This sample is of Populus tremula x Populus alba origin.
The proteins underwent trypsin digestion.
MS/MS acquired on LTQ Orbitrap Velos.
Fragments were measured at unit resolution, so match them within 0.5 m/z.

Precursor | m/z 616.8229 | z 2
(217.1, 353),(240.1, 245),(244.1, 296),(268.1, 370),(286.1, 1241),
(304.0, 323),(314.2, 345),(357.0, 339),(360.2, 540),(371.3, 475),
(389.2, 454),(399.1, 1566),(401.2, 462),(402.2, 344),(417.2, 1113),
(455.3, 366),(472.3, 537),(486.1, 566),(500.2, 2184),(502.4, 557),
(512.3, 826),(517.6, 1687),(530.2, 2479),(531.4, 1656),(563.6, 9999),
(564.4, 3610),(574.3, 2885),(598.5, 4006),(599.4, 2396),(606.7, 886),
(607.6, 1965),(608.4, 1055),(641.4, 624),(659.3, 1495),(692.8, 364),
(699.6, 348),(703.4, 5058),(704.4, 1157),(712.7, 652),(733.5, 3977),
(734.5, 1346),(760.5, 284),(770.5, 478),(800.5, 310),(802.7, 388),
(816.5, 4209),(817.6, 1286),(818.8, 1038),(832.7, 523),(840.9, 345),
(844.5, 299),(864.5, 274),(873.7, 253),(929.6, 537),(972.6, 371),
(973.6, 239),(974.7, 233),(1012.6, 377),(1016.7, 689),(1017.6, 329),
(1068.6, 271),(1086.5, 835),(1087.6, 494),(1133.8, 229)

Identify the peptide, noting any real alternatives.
{"DTSLIEGQELK": "99%"}

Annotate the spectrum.
217.1 [b(2)] | 286.1 [b(3)-H2O] | 304.0 [b(3)] | 371.3 [y(3)-H2O] | 399.1 [b(4)-H2O] | 417.2 [b(4)] | 512.3 [b(5)-H2O] | 530.2 [b(5)] | 574.3 [y(5)] | 607.6 [precursor-H2O²⁺] | 641.4 [b(6)-H2O] | 659.3 [b(6)] | 703.4 [y(6)] | 704.4 [y(6)+i] | 816.5 [y(7)] | 817.6 [y(7)+i] | 844.5 [b(8)] | 929.6 [y(8)] | 1016.7 [y(9)] | 1017.6 [y(9)+i] | 1068.6 [b(10)-H2O] | 1086.5 [b(10)] | 1087.6 [b(10)+i]

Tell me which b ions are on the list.
b2, b3, b4, b5, b6, b8 and b10.

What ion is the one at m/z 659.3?
m/z 659.3 is labelled b(6), which refers to the first 6 residues (DTSLIE), charge 1+.